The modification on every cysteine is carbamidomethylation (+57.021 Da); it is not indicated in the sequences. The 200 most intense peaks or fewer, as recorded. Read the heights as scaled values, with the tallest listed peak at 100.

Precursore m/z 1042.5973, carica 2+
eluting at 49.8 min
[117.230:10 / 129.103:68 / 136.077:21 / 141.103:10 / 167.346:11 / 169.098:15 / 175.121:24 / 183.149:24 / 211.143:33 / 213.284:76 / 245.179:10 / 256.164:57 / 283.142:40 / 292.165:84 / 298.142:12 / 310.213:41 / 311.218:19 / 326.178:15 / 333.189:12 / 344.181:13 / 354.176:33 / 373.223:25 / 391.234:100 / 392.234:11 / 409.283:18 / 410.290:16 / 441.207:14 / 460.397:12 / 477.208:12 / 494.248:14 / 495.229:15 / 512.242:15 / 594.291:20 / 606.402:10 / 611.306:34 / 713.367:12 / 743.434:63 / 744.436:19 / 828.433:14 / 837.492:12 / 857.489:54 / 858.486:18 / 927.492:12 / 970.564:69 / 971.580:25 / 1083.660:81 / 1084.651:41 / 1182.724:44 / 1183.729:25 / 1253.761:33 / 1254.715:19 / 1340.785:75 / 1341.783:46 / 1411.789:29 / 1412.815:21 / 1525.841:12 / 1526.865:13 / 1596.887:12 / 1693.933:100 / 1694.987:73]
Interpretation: YKVPANASAVILNPTLVASR [near certain]
Modifications: none
Molecular formula: C94H158N26O27
Mass error: +0.5 ppm
Share of listed intensity explained: 56%
Backbone bonds with an ion: 13 of 19
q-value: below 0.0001
Observed mass: 2083.180 Da
Residues the ladder does not order: Y1-K2, N6-A7, P14-V17, A18-S19
Ions assigned:
m/z 136.077: Y immonium
m/z 141.103: internal-PA-CO
m/z 169.098: internal-PA
m/z 175.121: y1
m/z 283.142: internal-PAN
m/z 292.165: b2
m/z 333.189: y3
m/z 354.176: internal-PANA
m/z 373.223: b3-H2O
m/z 391.234: b3
m/z 392.234: b3 M+1
m/z 441.207: internal-PANAS
m/z 512.242: internal-PANASA
m/z 743.434: y7
m/z 744.436: y7 M+1
m/z 857.489: y8
m/z 858.486: y8 M+1
m/z 970.564: y9
m/z 1083.660: y10
m/z 1182.724: y11
m/z 1183.729: y11 M+1
m/z 1253.761: y12
m/z 1340.785: y13
m/z 1341.783: y13 M+1
m/z 1525.841: y15
m/z 1596.887: y16
m/z 1693.933: y17

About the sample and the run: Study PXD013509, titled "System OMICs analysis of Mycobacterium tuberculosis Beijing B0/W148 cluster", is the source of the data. The sample is from Mycobacterium tuberculosis. Cells grown statically in Middlebrook 7H9 with OADC, bead-beating lysis, SDS/DTT, 1D SDS-PAGE, in-gel trypsin digestion (fractionated or total load), C18 cleanup; nano-LC C18 with Q Exactive HF, data-dependent top-25 HCD. Sample conditions: material: cells; medium: Middlebrook 7H9 with OADC; extract: whole-cell lysate, in-gel trypsin digest. For digestion, trypsin was used.